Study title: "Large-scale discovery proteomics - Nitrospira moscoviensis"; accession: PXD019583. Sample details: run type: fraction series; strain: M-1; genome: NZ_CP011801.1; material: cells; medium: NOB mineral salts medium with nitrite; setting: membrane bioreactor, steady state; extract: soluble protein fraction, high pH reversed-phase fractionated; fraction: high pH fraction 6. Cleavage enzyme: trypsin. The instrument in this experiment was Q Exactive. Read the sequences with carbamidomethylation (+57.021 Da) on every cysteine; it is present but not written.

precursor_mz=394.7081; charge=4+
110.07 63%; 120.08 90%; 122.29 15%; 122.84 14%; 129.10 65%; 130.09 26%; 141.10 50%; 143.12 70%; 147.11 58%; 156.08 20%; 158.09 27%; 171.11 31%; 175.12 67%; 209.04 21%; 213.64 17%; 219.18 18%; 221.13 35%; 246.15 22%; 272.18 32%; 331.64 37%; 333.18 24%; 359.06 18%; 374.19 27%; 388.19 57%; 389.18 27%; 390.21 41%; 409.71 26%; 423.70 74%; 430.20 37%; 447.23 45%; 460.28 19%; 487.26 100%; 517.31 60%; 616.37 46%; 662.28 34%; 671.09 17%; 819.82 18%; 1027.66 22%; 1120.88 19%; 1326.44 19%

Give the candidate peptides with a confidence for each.
MQHAGHIALAVNSAR (prob. 99%)

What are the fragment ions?
423.70 b8 2+
175.12 y1
110.07 imm H
517.31 y10-H2O 2+
388.19 b7 2+
447.23 y4
390.21 precursor-H2O 4+
430.20 y4-NH3
331.64 b6 2+
662.28 b6
158.09 y1-NH3
333.18 y3
246.15 y2

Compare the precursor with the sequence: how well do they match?
The theoretical value, m/z 394.7098, yields a relative error of -4.2 ppm.